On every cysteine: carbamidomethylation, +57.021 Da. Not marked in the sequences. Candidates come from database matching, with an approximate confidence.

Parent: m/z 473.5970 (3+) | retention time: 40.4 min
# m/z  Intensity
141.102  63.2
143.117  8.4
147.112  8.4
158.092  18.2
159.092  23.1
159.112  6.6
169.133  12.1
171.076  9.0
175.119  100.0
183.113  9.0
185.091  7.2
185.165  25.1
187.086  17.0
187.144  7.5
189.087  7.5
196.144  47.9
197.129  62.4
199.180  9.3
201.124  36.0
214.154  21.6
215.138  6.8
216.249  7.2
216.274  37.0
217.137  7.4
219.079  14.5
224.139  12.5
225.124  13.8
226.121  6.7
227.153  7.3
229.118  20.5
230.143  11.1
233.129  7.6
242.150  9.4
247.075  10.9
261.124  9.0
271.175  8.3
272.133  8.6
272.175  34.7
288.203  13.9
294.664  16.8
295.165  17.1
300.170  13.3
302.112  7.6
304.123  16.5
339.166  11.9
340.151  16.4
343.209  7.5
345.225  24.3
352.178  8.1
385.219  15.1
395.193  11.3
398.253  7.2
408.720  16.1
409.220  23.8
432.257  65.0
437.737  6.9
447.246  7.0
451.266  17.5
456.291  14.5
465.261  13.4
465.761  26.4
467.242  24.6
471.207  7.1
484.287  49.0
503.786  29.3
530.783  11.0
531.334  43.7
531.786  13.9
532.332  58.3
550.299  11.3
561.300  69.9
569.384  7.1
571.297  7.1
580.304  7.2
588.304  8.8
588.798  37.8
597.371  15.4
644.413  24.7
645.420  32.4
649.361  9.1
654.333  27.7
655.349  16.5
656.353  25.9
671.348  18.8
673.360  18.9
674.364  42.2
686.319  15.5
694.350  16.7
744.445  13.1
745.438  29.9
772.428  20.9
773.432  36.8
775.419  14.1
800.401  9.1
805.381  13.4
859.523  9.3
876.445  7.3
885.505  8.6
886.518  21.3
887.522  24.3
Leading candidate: RDLVIQNEYLR, 0.90
Mods: none | Intensity explained: 16% | Bond coverage: 9 of 10 | Source protein: Lysosomal alpha-mannosidase (MAN2B1, Q29451) | Taxon: Bos taurus | Cleavage: one end was not made by the enzyme | Residues whose order the peaks leave open: R1-D2
Ions assigned: 175.119 (y(1)), 288.203 (y(2)), 451.266 (y(3)), 580.304 (y(4)), 694.350 (y(5)), 272.133 (b(2)), 385.219 (b(3)), 484.287 (b(4)), 597.371 (b(5)), 158.092 (y(1)-NH3), 271.175 (y(2)-NH3), 339.166 (y(5)-NH3++), 805.381 (y(6)-NH3), 456.291 (a(4))

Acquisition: The origin of the sample is Bos taurus. Proteolysis was carried out with trypsin. Run on Q Exactive HF, fragmented with HCD.